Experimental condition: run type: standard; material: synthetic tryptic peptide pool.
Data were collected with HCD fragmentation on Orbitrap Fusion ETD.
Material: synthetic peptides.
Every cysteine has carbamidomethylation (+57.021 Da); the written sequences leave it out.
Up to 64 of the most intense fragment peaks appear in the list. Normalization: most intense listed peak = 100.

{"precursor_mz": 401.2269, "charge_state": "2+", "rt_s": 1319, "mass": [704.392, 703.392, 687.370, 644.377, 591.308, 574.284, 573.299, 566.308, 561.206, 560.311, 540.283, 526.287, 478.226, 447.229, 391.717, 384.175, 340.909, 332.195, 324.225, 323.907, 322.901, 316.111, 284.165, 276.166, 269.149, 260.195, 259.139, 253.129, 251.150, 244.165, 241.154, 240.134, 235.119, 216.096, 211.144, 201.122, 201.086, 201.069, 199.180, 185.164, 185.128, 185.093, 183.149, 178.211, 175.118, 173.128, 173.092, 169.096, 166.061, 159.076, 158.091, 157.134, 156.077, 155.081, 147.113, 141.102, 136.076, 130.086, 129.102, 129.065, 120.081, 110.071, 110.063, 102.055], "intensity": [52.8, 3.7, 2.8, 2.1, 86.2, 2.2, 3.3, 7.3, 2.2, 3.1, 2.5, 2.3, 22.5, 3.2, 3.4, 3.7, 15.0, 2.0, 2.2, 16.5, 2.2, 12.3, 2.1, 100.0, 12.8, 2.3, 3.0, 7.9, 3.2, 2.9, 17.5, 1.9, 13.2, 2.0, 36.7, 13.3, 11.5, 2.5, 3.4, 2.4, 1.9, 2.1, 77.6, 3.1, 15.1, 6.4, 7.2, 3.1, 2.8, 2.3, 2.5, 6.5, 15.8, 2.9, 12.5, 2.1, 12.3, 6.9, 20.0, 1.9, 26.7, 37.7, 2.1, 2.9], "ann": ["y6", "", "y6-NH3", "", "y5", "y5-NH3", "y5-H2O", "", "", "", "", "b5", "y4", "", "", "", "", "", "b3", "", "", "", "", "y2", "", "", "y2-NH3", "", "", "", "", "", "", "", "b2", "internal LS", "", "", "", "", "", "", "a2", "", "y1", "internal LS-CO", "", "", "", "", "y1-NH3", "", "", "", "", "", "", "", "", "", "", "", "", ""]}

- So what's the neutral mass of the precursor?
  First m/z − 1.00728, then × 2: 800.439 Da.

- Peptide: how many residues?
  7 amino acid residues.

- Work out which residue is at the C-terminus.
  Arginine, i.e. R.

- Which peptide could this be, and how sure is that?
  PLLSDTR
How sure: firm, 99%

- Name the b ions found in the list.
  b2, b3 and b5.

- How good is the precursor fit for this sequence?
  Compared with the calculated m/z (401.2269), the error amounts to 0.0 ppm.

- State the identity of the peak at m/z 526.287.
  The peak at m/z 526.287 is b5: the first 5 residues (PLLSD), charge 1+.